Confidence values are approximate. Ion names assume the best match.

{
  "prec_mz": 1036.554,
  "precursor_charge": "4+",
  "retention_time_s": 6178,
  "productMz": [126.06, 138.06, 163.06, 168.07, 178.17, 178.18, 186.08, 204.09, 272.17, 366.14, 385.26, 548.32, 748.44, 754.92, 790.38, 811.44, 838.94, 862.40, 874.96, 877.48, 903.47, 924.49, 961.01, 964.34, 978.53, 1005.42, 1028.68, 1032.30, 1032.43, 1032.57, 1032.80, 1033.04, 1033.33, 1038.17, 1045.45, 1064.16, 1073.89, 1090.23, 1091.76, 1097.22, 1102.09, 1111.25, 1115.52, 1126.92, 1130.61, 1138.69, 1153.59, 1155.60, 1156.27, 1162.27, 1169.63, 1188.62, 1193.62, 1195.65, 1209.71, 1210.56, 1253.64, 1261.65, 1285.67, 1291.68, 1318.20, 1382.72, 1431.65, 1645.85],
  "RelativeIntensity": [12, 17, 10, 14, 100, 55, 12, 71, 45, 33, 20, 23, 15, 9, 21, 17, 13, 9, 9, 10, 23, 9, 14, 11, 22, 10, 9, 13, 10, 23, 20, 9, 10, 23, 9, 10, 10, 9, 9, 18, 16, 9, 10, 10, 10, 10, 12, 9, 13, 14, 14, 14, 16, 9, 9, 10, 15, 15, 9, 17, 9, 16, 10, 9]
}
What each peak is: 272.17 y2, 548.32 y4, 903.47 y16 2+, 978.53 y8, 385.26 y3, 1193.62 y10, 1102.09 y19 2+, 748.44 y6, 1253.64 b36 3+, 1261.65 y22 2+, 1169.63 b23 2+, 1032.30 precursor-NH3 4+, 1130.61 y20 2+, 877.48 y7, 754.92 b16 2+, 1111.25 y31 3+
Proposed peptide: TGKPLSVELGPGIMGAIFDGIQRPLSDISSQTQ[Deamidated]SIYIPR (good, 90%)
Explained intensity: 26%
Backbone bonds with an ion: 13 of 38
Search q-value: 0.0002
Measured neutral mass: 4142.187 Da

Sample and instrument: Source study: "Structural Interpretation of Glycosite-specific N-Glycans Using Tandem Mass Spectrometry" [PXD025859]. Experimental condition: organism: Mus musculus; material: brain; treatment: sialidase. Enzyme used for proteolysis: trypsin. Mass spectrometer Orbitrap Fusion Lumos, fragmentation HCD.